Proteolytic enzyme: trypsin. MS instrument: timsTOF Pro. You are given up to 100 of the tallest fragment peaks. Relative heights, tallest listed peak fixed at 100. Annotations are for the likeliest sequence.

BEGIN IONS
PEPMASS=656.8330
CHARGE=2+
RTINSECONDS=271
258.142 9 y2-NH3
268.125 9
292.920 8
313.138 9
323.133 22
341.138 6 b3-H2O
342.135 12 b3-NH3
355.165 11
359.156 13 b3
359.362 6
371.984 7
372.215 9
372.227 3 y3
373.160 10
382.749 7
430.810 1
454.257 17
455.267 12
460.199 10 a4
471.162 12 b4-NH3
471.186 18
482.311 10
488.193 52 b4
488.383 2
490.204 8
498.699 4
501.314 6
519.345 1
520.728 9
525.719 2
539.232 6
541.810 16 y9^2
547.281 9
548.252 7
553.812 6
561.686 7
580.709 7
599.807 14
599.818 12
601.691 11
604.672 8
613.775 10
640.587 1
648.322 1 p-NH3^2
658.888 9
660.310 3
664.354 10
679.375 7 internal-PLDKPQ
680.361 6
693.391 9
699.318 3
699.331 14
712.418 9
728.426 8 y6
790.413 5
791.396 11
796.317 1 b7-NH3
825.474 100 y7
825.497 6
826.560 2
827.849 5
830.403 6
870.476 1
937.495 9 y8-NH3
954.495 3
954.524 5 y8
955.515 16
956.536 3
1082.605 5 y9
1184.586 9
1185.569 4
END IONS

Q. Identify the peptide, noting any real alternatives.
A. DDKEPLDKPQK 0.99